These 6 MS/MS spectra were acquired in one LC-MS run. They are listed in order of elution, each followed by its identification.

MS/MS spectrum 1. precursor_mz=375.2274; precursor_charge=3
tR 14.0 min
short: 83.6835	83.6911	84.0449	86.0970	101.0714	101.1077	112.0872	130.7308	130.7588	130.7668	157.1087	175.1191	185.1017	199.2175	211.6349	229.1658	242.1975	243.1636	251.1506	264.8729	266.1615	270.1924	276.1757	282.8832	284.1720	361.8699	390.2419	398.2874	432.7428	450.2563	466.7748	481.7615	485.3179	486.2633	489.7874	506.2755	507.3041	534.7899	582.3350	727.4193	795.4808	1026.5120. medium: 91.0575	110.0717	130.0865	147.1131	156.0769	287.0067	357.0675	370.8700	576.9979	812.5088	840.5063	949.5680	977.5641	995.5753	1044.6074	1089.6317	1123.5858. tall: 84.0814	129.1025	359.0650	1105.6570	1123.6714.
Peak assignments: 147.1131 y1+ +K; 284.1720 y2+ +H; 270.1924 b2+ +RI; 398.2874 b3+ +K; 485.3179 b4+ +S; 243.1636 b4++; 727.4193 b6+ +NQ; 840.5063 b7+ +I; 977.5641 b8+ +H; 129.1025 y1-H2O+; 130.0865 y1-NH3+; 266.1615 y2-H2O+; 507.3041 y4-H2O+; 582.3350 b5-NH3+; 242.1975 a2+; 812.5088 a7+; 949.5680 a8+; 1123.6714 parent+; 84.0449 immonium Q-NH3; 84.0814 immonium K-NH3; 86.0970 immonium L/I; 101.0714 immonium Q; 101.1077 immonium K; 110.0717 immonium H; 112.0872 immonium R-NH3
Top hit: RIKSNQIHK
P(correct): 0.99
Molecular formula: C48H86N18O13
Backbone bonds with an ion: 6 of 8

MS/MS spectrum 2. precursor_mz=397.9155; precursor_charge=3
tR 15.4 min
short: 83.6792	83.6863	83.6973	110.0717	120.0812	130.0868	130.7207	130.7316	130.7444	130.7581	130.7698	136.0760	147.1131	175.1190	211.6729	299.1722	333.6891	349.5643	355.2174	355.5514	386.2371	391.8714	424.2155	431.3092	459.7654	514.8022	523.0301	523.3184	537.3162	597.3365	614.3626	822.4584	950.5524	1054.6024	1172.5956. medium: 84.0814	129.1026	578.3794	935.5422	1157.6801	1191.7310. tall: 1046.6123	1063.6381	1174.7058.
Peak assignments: 147.1131 y1+ +K; 431.3092 y3+ +KR; 578.3794 y4+ +F; 950.5524 y7+ +RSE; 1063.6381 y8+ +I; 355.2174 y8+++; 614.3626 b5+; 523.3184 b8++ +FKR; 129.1026 y1-H2O+; 130.0868 y1-NH3+; 1046.6123 y8-NH3+; 597.3365 b5-NH3+; 299.1722 b5-NH3++; 514.8022 b8-NH3++; 1191.7310 parent+; 84.0814 immonium K-NH3; 120.0812 immonium F
Top hit: KIRSEFKRK
P(correct): 0.99
Molecular formula: C53H94N18O13
Backbone bonds with an ion: 5 of 8

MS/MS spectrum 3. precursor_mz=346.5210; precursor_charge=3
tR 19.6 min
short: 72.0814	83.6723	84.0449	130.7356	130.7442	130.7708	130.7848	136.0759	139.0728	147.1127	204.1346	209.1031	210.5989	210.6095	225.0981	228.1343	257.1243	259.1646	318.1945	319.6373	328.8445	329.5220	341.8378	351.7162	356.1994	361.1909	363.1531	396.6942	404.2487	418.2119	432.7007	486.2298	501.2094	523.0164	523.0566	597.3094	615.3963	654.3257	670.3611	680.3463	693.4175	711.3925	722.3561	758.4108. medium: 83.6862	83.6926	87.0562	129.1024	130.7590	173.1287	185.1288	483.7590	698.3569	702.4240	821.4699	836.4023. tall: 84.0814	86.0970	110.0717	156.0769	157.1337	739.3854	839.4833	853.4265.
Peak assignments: 156.0769 y1+ +H; 257.1243 y2+ +T; 486.2298 y4+ +TQ; 739.3854 y6+ +PR; 853.4265 y7+ +N; 483.7590 y8++ +L; 185.1288 b2+ +AL; 722.3561 y6-NH3+; 361.1909 y6-H2O++; 836.4023 y7-NH3+; 418.2119 y7-H2O++; 157.1337 a2+; 228.1343 int(LN); 84.0449 immonium Q-NH3; 86.0970 immonium L/I; 87.0562 immonium N; 110.0717 immonium H
Top hit: ALNPRTQTH
P(correct): 0.99
Molecular formula: C43H72N16O14
Backbone bonds with an ion: 6 of 8

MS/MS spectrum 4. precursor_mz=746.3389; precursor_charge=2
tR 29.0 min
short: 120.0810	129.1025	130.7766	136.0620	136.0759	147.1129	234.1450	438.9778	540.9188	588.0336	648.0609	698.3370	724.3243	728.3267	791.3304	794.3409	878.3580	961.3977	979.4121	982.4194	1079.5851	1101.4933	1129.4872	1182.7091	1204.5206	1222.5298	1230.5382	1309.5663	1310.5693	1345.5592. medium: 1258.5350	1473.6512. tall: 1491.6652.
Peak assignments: 147.1129 y1+ +K; 234.1450 y2+ +S; 698.3370 y6+; 794.3409 b7+; 982.4194 b9+ +ST; 1129.4872 b10+ +F; 1258.5350 b11+ +E; 1345.5592 b12+ +S; 129.1025 y1-H2O+; 1101.4933 a10+; 1230.5382 a11+; 1491.6652 parent+; 120.0810 immonium F; 136.0759 immonium Y
Top hit: TSYNRGDSTFESK
P(correct): 0.90
Molecular formula: C62H94N18O25
Backbone bonds with an ion: 5 of 12

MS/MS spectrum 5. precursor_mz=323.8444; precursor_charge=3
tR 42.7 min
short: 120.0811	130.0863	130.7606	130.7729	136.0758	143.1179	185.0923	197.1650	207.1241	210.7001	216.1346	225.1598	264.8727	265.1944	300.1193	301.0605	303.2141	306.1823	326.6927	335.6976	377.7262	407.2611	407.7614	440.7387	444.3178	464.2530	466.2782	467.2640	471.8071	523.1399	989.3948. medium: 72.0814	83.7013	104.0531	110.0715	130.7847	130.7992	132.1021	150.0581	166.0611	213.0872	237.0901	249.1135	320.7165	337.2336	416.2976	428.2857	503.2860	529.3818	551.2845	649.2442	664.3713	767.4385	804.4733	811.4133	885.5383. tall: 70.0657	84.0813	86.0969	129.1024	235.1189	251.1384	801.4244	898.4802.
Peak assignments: 150.0581 y1+ +M; 237.0901 y2+ +S; 464.2530 y4+ +KV; 551.2845 y5+ +S; 664.3713 y6+ +L; 801.4244 y7+ +H; 898.4802 y8+ +P; 440.7387 y8-H2O++; 428.2857 int(LSKV); 466.2782 int(HLSK); 70.0657 immonium P; 72.0814 immonium V; 84.0813 immonium K-NH3; 86.0969 immonium L/I; 104.0531 immonium M; 110.0715 immonium H
Top hit: APHLSKVSM
P(correct): 0.99
Molecular formula: C42H72N12O12S
Backbone bonds with an ion: 7 of 8

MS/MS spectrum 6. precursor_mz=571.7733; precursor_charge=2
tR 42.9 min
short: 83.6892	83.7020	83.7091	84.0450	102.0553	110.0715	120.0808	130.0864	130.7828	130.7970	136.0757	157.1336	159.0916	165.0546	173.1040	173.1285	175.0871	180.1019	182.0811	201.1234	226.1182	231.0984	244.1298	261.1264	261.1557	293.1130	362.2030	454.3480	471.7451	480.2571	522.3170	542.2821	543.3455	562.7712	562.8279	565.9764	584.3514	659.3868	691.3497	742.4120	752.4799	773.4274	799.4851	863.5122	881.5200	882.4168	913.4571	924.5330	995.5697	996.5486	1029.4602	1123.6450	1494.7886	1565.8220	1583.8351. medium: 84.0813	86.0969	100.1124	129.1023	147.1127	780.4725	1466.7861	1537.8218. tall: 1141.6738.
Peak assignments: 182.0811 y1+ +Y; 882.4168 y7+; 1029.4602 y8+ +M[Oxidation]; 261.1264 b2+ +IM[Oxidation]; 293.1130 y2-H2O+; 562.7712 parent-H2O++; 84.0450 immonium E-H2O; 84.0813 immonium K-NH3; 86.0969 immonium L/I; 102.0553 immonium E; 136.0757 immonium Y
Top hit: IM[Oxidation]NDKLTEY
P(correct): 0.90
Molecular formula: C49H79N11O18S
Backbone bonds with an ion: 3 of 8
Probable co-eluting peptide: SILRNPVTNK/2 at m/z 571.34, with 147.1127 y1+; 201.1234 b2+; 261.1557 y2+; 362.2030 y3+; 584.3514 b5+; 780.4725 b7+; 881.5200 b8+; 995.5697 b9+

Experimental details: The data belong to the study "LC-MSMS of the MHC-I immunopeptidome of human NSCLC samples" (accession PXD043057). Taxonomy: Homo sapiens. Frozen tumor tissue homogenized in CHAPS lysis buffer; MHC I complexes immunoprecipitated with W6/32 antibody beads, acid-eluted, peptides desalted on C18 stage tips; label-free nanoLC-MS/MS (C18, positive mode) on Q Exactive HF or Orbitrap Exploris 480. Experimental condition: material: lung tumor tissue; clinical group: non-small cell lung carcinoma; extract: MHC class I immunoprecipitation (W6/32), eluted peptides. Digestion protocol: none (no protease).